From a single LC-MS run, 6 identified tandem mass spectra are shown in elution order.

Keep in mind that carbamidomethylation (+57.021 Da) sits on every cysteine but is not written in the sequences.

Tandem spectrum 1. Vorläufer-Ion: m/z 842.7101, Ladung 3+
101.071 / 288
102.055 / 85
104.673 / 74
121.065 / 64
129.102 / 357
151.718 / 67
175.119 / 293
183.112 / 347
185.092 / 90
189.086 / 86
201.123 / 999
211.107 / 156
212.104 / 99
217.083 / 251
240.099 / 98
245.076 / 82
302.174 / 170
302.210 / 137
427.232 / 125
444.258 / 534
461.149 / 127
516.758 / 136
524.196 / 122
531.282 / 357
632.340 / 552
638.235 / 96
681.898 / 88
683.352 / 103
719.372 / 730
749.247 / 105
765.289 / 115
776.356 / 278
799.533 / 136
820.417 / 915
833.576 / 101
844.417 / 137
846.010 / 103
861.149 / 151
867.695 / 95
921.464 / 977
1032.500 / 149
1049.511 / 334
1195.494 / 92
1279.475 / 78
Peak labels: [(175.119, "y1"), (444.258, "y4"), (531.282, "y5"), (632.340, "y6"), (719.372, "y7"), (820.417, "y8"), (921.464, "y9"), (1049.511, "y10"), (427.232, "y4-NH3"), (1032.500, "y10-NH3"), (516.758, "y10-NH3²⁺"), (211.107, "b2-H2O"), (102.055, "a1"), (201.123, "a2"), (185.092, "SP internal"), (189.086, "TS internal"), (217.083, "DT internal"), (245.076, "DE internal"), (461.149, "DTDE internal"), (101.071, "imm(Q)")]
Possible peptides:
  EVDTDEQEKDDTAQTTSTSPTAR at M+1 (0.90)
From protein: Uncharacterized protein (PHATRDRAFT_43598, B7FSS6); Location: 460-482; Organism: Phaeodactylum tricornutum

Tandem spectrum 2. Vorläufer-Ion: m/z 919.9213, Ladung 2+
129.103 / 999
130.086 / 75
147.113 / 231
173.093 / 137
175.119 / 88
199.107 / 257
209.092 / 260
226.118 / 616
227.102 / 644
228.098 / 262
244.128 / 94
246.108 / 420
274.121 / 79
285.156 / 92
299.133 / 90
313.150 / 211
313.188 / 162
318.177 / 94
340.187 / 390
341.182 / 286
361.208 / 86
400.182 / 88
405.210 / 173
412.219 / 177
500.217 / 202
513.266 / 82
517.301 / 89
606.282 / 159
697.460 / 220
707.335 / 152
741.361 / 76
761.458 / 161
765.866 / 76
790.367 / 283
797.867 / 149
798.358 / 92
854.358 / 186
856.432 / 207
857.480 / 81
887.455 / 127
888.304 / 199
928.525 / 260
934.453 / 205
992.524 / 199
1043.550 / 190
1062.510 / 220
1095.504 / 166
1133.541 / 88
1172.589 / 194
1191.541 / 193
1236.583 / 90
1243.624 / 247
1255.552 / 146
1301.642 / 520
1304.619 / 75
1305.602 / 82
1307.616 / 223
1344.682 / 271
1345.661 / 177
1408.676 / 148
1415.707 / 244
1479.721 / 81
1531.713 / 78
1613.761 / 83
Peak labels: [(147.113, "y1"), (318.177, "y3"), (405.210, "y4"), (606.282, "y6"), (707.335, "y7"), (854.358, "y8"), (1095.504, "y10"), (1255.552, "y11"), (797.867, "y14²⁺"), (244.128, "b2"), (341.182, "b3"), (856.432, "b7"), (129.103, "y1-H2O"), (130.086, "y1-NH3"), (790.367, "y8-CH4SO"), (1191.541, "y11-CH4SO"), (1304.619, "y12-CH4SO"), (765.866, "y14-CH4SO²⁺"), (226.118, "b2-H2O"), (227.102, "b2-NH3"), (313.188, "a3"), (340.187, "PEL internal"), (500.217, "PELC internal"), (741.361, "PELCLQ internal")]
Possible peptides:
  DKPELCLQM[Oxidation]TSNSGNK at M+1 (0.99)
From protein: HSF-type DNA-binding domain-containing protein (PTTT1_LOCUS46820, A0A8J9TCS2); Location: 77-92; Organism: Phaeodactylum tricornutum

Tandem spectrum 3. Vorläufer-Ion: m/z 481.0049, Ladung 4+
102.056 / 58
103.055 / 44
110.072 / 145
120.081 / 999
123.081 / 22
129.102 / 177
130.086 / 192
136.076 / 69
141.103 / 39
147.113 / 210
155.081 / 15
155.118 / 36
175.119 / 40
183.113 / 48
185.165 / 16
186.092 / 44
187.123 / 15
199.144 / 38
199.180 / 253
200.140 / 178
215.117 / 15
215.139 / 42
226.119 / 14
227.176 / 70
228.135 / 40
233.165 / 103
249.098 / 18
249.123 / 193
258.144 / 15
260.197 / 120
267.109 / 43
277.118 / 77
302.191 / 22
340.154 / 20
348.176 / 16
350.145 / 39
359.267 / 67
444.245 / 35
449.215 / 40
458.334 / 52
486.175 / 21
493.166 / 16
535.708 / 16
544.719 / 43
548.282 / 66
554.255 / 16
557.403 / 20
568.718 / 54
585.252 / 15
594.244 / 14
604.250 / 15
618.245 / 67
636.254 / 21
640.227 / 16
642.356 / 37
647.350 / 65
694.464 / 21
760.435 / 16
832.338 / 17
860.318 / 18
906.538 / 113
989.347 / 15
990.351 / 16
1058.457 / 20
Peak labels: [(147.113, "y1"), (260.197, "y2"), (359.267, "y3"), (458.334, "y4"), (557.403, "y5"), (694.464, "y6"), (906.538, "y8"), (227.176, "b2"), (129.102, "y1-H2O"), (130.086, "y1-NH3"), (199.180, "a2"), (199.144, "VV internal"), (249.098, "EH-H2O internal"), (249.123, "FE-CO internal"), (267.109, "EH internal"), (277.118, "FE internal"), (350.145, "HPD internal"), (449.215, "PDHV internal"), (548.282, "PDHVV internal"), (647.350, "PDHVVV internal"), (102.056, "imm(E)"), (110.072, "imm(H)"), (120.081, "imm(F)")]
Possible peptides:
  ILFEEDEHPDHVVVIK at M+2 (0.99)
From protein: inositol-3-phosphate synthase (PHATRDRAFT_45120, B7FWI9); Location: 370-385; Organism: Phaeodactylum tricornutum

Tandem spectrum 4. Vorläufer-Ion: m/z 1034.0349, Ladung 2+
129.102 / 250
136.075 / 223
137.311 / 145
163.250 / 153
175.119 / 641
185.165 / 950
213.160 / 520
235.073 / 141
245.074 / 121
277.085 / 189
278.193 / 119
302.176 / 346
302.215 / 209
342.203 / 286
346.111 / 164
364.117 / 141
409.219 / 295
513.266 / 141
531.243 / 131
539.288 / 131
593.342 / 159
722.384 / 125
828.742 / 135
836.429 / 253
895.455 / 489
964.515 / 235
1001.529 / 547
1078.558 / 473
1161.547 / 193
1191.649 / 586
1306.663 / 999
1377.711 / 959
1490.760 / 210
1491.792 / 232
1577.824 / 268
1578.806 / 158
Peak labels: [(175.119, "y1"), (409.219, "y3"), (593.342, "y5"), (722.384, "y6"), (836.429, "y7"), (964.515, "y8"), (1078.558, "y9"), (1191.649, "y10"), (1306.663, "y11"), (1377.711, "y12"), (1577.824, "y14"), (213.160, "b2"), (342.203, "b3"), (185.165, "a2"), (1001.529, "parent-CH4SO²⁺"), (235.073, "M[Oxidation]S internal"), (277.085, "EM[Oxidation] internal"), (364.117, "EM[Oxidation]S internal"), (136.075, "imm(Y)")]
Possible peptides:
  VIEM[Oxidation]SLADLNKNEALAYR at M+1 (0.99)
From protein: Small ribosomal subunit protein eS1 (PHATRDRAFT_17545, B7FPM3); Location: 65-82; Organism: Phaeodactylum tricornutum

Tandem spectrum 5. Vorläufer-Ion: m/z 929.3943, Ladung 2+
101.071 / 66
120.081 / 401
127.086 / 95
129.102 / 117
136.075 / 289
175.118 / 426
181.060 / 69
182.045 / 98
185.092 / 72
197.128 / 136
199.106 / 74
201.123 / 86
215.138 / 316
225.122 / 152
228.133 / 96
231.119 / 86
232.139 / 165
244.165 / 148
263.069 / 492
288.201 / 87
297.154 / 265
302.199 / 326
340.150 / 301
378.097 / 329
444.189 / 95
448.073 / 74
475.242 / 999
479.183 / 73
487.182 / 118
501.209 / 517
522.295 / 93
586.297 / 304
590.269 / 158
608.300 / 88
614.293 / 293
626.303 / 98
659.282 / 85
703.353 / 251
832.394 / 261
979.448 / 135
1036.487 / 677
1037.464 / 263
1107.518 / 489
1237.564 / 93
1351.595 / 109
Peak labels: [(175.118, "y1"), (232.139, "y2"), (475.242, "y4"), (590.269, "y5"), (703.353, "y6"), (832.394, "y7"), (979.448, "y8"), (1036.487, "y9"), (1107.518, "y10"), (1351.595, "y12"), (225.122, "b2-H2O"), (340.150, "b3-H2O"), (487.182, "b4-H2O"), (215.138, "a2"), (263.069, "DM[Oxidation] internal"), (378.097, "DM[Oxidation]D internal"), (120.081, "imm(F)")]
Possible peptides:
  EIDM[Oxidation]DEAGFELDGWGR at M+2 (0.99)
From protein: Endoplasmic reticulum oxidoreductin 1 (PTTT1_LOCUS38371, A0A8J9X520); Location: 7-22; Organism: Phaeodactylum tricornutum

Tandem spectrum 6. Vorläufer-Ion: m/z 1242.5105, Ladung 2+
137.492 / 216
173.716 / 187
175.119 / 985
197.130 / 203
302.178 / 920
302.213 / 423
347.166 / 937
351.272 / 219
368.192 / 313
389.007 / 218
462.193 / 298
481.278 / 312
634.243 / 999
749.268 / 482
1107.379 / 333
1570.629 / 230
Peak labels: [(175.119, "y1"), (347.166, "y3"), (462.193, "y4"), (634.243, "y6"), (749.268, "y7"), (1107.379, "y11"), (368.192, "b5-H2O"), (481.278, "b6-H2O")]
Possible peptides:
  AGIGSILDFAAEDDGEGDDGDDGDR at M+2 (0.90)
From protein: Proline dehydrogenase (PTTT1_LOCUS7017, A0A8J9RZQ4); Location: 82-106; Organism: Phaeodactylum tricornutum

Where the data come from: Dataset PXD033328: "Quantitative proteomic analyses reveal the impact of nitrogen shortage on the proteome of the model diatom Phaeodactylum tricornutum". The analysed material came from Phaeodactylum tricornutum. Conditions of this sample: strain: Pt1 CCMP2561; material: cells; time: 7 days. The proteins underwent trypsin digestion. The instrument in this experiment was Q Exactive HF; ions were fragmented by HCD.